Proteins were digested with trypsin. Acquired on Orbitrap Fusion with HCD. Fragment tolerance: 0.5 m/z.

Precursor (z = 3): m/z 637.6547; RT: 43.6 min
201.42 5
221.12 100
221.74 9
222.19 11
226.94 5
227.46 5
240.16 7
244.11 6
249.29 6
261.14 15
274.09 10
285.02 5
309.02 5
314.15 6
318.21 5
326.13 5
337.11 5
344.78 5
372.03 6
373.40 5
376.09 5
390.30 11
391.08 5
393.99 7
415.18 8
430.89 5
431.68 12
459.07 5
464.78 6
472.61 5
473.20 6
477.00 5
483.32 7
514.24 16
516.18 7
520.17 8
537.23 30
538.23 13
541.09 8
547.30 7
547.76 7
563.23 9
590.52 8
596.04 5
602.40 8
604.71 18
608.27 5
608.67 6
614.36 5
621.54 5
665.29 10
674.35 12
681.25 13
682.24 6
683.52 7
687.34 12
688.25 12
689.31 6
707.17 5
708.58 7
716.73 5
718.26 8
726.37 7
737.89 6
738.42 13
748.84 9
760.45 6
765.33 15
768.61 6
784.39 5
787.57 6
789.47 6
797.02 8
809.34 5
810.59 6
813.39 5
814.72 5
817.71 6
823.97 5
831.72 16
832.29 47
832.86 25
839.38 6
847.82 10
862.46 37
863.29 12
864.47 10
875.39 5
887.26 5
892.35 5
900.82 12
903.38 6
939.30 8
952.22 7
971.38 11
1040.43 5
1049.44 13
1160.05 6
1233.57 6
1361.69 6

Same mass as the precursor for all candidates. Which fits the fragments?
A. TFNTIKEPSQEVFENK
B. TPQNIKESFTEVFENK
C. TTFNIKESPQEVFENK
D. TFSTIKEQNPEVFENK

The answer is D. Looking at matched b and y ions, we get 8 for A, 7 for B, 6 for C and 15 for D.

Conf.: 0.99
Fragment annotation:
261.14: y2
390.30: y3
537.23: y4
765.33: y6
862.46: y7
431.68: y7++
1233.57: y10
1361.69: y11
681.25: y11++
737.89: y12++
832.29: y14++
1049.44: b9
688.25: b12++
244.11: y2-NH3
221.12: a2
538.23: y4 isotope
863.29: y7 isotope